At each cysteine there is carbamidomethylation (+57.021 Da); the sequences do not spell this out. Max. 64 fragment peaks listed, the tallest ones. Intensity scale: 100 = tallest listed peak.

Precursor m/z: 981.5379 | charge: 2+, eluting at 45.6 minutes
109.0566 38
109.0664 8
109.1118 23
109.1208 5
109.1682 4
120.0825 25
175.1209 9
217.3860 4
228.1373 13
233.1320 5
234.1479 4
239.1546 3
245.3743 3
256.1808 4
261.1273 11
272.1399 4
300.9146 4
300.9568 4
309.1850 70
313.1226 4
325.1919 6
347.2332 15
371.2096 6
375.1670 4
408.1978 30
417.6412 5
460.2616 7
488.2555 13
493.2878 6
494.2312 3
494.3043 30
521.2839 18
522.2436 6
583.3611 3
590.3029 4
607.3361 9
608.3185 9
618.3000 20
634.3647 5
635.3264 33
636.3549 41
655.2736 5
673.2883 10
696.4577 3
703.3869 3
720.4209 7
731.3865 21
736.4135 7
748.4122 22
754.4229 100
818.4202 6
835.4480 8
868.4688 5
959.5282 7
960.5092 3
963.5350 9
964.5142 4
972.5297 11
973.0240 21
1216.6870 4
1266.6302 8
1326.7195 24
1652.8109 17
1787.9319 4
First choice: VRDIVLGQGATTDSFINR
How sure: 90%
Runners-up: -
Formula: C84H140N26O28
Precursor error: +14.4 ppm
Explained intensity: 22%
Protein: Purine nucleoside phosphorylase DeoD-type (deoD, A0AAW8RFZ7)
Position in protein: 100-117
Observed mass: 1961.061 Da
Stretches of unproven order: V1-R2, I4-V5, G7-D13, S14-N17
Ions assigned:
mz,ion
175.1209,y1
636.3549,y5
1266.6302,y12
256.1808,b2
371.2096,b3
583.3611,b5
696.4577,b6
1326.7195,b13
1787.9319,b17
272.1399,y2-NH3
731.3865,y14-NH3++
239.1546,b2-NH3
972.5297,precursor-H2O++
973.0240,precursor-NH3++
120.0825,imm F

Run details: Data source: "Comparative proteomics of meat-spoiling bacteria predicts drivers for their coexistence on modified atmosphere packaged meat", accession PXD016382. Sample details: material: bacterial cells; medium: meat simulation medium; time: exponential growth phase. Protease for the digest: trypsin. The mass spectrometer used was Q Exactive HF-X, with HCD as the fragmentation method.